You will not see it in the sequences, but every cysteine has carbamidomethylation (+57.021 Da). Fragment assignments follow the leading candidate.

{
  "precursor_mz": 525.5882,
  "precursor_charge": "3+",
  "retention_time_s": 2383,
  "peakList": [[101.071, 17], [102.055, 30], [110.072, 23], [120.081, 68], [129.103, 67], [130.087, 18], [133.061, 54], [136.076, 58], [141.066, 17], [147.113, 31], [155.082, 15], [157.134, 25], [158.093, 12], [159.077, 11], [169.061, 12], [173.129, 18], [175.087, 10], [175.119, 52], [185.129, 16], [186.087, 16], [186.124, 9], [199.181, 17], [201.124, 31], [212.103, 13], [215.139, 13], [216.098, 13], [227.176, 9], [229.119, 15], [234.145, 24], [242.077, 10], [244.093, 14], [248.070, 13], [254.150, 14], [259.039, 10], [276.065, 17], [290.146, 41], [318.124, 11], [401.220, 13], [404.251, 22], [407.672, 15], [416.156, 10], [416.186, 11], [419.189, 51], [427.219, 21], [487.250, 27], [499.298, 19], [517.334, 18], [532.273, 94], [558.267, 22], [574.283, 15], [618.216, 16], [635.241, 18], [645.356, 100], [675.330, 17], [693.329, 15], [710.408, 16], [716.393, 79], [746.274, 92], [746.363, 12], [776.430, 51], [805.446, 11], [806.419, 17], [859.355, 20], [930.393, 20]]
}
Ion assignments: 175.119 (y1), 290.146 (y2), 419.189 (y3), 532.273 (y4), 645.356 (y5), 716.393 (y6), 416.156 (b3), 618.216 (b5), 746.274 (b6), 859.355 (b7), 930.393 (b8), 158.093 (y1-NH3), 101.071 (imm. Q), 102.055 (imm. E), 110.072 (imm. H), 136.076 (imm. Y)
Interpretation: YDHSDQIALLEDR
Conf.: 99%
Other possibilities: none
Intensity explained: 43%; Precursor neutral mass: 1573.743 Da

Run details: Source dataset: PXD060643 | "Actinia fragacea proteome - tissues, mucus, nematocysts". The sample derives from Actinia fragacea. Conditions of this sample: extract: SDT buffer protein extract, trypsin digest. Cleavage enzyme: trypsin. Instrument = Q Exactive HF; fragmentation = HCD.